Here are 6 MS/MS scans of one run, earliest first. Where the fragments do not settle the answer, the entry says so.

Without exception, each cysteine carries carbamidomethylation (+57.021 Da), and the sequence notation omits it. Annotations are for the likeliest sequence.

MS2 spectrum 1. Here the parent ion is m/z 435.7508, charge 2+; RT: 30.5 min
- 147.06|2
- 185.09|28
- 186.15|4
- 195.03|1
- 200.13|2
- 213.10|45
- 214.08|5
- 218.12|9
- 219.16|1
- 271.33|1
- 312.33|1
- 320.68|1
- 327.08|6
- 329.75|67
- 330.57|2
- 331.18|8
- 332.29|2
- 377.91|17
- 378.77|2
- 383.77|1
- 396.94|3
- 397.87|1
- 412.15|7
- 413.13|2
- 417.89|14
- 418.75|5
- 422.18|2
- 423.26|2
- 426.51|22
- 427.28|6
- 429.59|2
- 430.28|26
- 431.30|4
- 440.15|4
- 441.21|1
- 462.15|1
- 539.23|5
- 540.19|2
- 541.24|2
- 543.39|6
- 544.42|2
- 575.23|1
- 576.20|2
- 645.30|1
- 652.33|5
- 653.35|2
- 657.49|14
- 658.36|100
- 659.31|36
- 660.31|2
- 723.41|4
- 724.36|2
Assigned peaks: [(218.12, "y2+ +AK"), (331.18, "y3+ +L"), (200.13, "y2-H2O+"), (426.51, "prec-H2O++")]
Peptide: (-17.03)-QVLESLAK, probability 80%; PLLEEAAK, probability 10%

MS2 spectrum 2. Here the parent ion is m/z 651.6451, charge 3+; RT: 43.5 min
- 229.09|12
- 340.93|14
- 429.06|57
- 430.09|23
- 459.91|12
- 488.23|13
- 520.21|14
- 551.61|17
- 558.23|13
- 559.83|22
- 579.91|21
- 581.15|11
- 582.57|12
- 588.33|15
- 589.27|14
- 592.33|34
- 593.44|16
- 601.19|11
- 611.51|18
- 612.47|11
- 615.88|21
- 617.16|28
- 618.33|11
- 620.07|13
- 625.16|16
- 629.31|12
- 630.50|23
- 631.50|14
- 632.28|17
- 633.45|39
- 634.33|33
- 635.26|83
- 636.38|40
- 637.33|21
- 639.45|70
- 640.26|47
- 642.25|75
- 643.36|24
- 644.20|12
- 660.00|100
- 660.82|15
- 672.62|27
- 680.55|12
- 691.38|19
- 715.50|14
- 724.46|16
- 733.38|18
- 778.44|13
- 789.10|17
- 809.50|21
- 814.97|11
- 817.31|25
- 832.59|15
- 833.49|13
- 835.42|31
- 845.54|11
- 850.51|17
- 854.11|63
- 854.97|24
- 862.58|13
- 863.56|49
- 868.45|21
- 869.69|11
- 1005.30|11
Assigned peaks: [(592.33, "y6+"), (691.38, "y7+ +V"), (778.44, "y8+ +S"), (835.42, "y9+ +G"), (611.51, "y14++"), (660.00, "y15++ +P"), (733.38, "y16++ +F"), (229.09, "b2+ +VE"), (488.23, "b5+ +DGS"), (635.26, "b6+ +F"), (559.83, "b12++"), (588.33, "b13++ +G"), (617.16, "b6-H2O+"), (593.44, "y6+ isotope"), (618.33, "b6-H2O+ isotope"), (636.38, "b6+ isotope")]
Peptide: VEDGSFPGGGNTGSVSLASSK, probability 90%
Chemical formula: C81H129N23O33
Calculated mass: 1951.9123 Da
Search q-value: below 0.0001

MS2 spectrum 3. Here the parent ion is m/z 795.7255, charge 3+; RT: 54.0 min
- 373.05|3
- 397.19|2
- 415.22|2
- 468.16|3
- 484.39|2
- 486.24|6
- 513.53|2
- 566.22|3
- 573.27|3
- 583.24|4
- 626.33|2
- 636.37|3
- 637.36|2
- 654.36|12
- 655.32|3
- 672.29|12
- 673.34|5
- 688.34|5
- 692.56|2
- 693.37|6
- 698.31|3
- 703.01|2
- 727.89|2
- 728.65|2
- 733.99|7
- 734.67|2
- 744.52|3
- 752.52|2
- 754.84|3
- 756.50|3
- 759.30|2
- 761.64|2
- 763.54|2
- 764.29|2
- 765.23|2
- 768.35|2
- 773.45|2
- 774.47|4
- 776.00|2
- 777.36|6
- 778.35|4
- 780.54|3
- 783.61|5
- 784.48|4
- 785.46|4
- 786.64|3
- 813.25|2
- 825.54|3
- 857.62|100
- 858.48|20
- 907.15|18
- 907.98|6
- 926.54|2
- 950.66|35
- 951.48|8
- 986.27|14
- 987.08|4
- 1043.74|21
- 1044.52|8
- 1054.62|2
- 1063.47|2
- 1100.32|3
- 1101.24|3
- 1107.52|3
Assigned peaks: [(756.50, "y7+"), (744.52, "y13++"), (857.62, "y15++ +PE"), (907.15, "y16++ +V"), (950.66, "y17++ +S"), (986.27, "y18++ +A"), (1043.74, "y19++ +D"), (415.22, "b4+"), (486.24, "b5+ +A"), (573.27, "b6+ +S"), (672.29, "b7+ +V"), (468.16, "b5-H2O+"), (654.36, "b7-H2O+"), (655.32, "b7-H2O+ isotope"), (673.34, "b7+ isotope")]
Peptide: GEIDASVPEM(+15.99)EADLRGPQVDIK, probability 90%
Chemical formula: C100H165N27O38S
Calculated mass: 2384.1530 Da
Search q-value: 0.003

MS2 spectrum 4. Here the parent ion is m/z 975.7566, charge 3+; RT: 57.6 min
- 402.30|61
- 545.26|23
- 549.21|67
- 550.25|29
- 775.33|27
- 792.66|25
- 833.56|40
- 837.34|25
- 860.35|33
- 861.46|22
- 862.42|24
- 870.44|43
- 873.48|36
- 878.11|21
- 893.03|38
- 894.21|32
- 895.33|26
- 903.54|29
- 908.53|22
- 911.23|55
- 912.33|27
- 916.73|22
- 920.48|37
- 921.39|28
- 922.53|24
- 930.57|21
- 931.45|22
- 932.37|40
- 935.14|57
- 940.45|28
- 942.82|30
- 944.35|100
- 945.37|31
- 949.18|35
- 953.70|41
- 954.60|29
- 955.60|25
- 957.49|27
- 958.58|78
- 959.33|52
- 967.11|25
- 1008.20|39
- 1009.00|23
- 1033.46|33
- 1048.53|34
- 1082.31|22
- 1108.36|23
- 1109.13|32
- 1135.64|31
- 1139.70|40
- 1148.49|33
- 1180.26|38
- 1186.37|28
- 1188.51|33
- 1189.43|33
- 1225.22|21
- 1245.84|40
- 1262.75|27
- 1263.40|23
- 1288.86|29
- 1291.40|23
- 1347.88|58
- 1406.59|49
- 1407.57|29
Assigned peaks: [(402.30, "y4+"), (549.21, "y5+ +F"), (833.56, "y8+ +GQV"), (920.48, "y9+ +S"), (1048.53, "y10+ +Q"), (870.44, "y17++"), (944.35, "y18++ +M(+15.99)"), (1008.20, "y19++ +Q"), (1108.36, "y21++ +SL"), (1225.22, "y23++ +SM(+15.99)"), (911.23, "b8+"), (1186.37, "b10+ +QM(+15.99)"), (1406.59, "b12+ +GY"), (1139.70, "b21++"), (1262.75, "b23++ +VF"), (1291.40, "b24++ +G"), (1347.88, "b25++ +L"), (903.54, "y9-NH3+"), (873.48, "b16-H2O++"), (930.57, "b17-H2O++"), (550.25, "y5+ isotope"), (912.33, "b8+ isotope"), (1407.57, "b12+ isotope")]
Peptide: CDNSSM(+15.99)SLQM(+15.99)GYTQGANQSGQVFGLGR, probability 90%
Chemical formula: C117H185N37O45S3
Calculated mass: 2924.2487 Da
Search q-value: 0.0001

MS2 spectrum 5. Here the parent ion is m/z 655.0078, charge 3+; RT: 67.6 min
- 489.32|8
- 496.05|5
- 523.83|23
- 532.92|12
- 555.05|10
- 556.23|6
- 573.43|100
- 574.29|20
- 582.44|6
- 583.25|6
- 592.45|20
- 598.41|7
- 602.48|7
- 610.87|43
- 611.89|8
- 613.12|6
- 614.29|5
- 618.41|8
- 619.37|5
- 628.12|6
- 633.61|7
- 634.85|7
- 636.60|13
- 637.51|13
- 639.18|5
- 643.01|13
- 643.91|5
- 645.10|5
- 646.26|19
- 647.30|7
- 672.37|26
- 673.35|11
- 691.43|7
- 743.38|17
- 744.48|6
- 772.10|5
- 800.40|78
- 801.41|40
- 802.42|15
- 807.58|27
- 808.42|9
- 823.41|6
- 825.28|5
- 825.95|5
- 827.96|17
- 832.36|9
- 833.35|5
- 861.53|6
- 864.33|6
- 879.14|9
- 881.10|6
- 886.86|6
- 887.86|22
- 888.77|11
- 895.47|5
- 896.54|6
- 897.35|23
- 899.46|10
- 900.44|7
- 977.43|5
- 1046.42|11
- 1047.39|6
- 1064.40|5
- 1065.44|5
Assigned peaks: [(672.37, "y6+"), (743.38, "y7+ +A"), (800.40, "y8+ +G"), (899.46, "y9+ +V"), (636.60, "y13++"), (864.33, "b9+"), (977.43, "b10+ +L"), (1064.40, "b11+ +S"), (532.92, "b11++"), (610.87, "b13++ +VG"), (646.26, "b14++ +A"), (1046.42, "b11-H2O+"), (523.83, "b11-H2O++"), (573.43, "b12-H2O++"), (673.35, "y6+ isotope"), (744.48, "y7+ isotope"), (801.41, "y8+ isotope"), (900.44, "y9+ isotope"), (1047.39, "b11-H2O+ isotope")]
Peptide: M(+15.99)SGIDATTALSVGAPDVTLK, probability 90%
Chemical formula: C83H143N21O31S
Calculated mass: 1961.9980 Da
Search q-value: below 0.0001

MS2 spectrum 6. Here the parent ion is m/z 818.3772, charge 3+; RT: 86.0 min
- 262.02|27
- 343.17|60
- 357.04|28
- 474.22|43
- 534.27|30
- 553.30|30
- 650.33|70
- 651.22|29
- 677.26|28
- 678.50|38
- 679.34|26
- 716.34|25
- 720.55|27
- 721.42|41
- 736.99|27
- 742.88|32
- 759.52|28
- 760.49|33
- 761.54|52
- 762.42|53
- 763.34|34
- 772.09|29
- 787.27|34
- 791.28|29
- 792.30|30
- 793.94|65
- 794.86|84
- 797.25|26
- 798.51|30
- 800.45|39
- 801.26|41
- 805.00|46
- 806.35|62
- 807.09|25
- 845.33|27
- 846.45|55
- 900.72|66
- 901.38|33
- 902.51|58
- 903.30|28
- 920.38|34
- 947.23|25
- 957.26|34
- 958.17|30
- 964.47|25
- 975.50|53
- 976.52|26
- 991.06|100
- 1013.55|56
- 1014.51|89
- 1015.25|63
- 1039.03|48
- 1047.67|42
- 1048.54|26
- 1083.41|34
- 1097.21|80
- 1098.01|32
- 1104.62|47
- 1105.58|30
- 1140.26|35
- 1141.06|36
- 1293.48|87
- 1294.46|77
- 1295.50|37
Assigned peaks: [(650.33, "y6+"), (721.42, "y7+ +A"), (964.47, "y9+ +DQ"), (1293.48, "y12+ +SEL"), (772.09, "b6+"), (1013.55, "b8+ +QI"), (902.51, "b15++"), (1104.62, "b19++"), (1140.26, "b20++ +A"), (651.22, "y6+ isotope"), (1294.46, "y12+ isotope")]
Peptide: AFEYNM(+15.99)QIFSELDQAGSM(+15.99)LAR, probability 90%
Chemical formula: C106H161N27O36S2
Calculated mass: 2452.1039 Da
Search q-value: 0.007

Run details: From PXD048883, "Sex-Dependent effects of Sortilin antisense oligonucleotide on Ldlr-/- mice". Sample origin: Mus musculus. The proteins underwent trypsin digestion. Which instrument and fragmentation? Orbitrap Fusion Lumos and CID. MS2 resolution: low (0.5 m/z tolerance).